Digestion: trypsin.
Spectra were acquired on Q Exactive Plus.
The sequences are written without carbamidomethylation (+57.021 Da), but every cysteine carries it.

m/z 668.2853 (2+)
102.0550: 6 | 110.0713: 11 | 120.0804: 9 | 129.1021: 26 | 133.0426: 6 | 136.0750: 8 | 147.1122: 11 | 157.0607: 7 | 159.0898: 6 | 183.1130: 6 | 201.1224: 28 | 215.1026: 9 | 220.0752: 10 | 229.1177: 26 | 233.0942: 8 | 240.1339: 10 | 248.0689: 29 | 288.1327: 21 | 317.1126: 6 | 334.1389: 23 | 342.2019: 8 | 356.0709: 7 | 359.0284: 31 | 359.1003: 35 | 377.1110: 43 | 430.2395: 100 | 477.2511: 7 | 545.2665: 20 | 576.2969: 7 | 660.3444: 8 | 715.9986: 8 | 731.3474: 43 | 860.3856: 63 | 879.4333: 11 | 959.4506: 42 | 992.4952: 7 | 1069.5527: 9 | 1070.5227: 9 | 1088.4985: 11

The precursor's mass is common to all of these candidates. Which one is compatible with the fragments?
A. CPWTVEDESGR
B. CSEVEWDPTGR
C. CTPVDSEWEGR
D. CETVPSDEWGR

B = CSEVEWDPTGR. Counting the matched b and y ions gives 0 for A, 8 for B, 0 for C and 0 for D.

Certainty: 99%
Assignments:
y4: 430.2395
y7: 860.3856
y6: 731.3474
b3: 377.1110
y8: 959.4506
b3-H2O: 359.1003
b2: 248.0689
internal-EV-CO: 201.1224
internal-EV: 229.1177
y5: 545.2665
y9: 1088.4985
a2: 220.0752
a1: 133.0426
imm(E): 102.0550
imm(W): 159.0898